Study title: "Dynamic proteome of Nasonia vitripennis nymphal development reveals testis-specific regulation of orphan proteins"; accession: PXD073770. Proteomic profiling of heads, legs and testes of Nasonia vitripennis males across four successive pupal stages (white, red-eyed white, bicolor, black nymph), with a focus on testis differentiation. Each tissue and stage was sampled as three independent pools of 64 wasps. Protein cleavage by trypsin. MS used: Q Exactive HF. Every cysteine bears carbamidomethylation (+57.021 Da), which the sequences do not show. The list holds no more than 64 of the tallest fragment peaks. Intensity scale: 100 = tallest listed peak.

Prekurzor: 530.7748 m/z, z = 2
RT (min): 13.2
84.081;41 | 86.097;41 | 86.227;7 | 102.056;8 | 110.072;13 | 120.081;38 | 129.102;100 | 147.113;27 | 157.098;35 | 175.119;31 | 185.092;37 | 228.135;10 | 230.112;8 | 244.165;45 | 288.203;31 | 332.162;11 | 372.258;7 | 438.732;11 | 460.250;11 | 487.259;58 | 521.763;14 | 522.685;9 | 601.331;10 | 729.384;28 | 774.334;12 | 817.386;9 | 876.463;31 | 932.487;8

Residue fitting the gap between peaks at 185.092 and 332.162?
Gap 147.070: phenylalanine (F), residue mass 147.068.

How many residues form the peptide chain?
Number of residues: 9.

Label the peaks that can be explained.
[(84.081, "imm(K-NH3)"), (120.081, "imm(F)"), (129.102, "y1-H2O"), (147.113, "y1"), (157.098, "a2"), (185.092, "b2"), (244.165, "y2"), (332.162, "b3"), (372.258, "y3"), (438.732, "y7++"), (487.259, "y8++"), (601.331, "y5"), (729.384, "y6"), (817.386, "b7"), (876.463, "y7")]

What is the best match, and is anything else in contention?
* SPFQNDKPK [0.99]

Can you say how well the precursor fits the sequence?
Theoretical m/z = 530.7747, thus error = +0.1 ppm.

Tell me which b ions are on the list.
b2, b3 and b7.

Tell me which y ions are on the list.
y1, y2, y3, y5, y6, y7 and y8.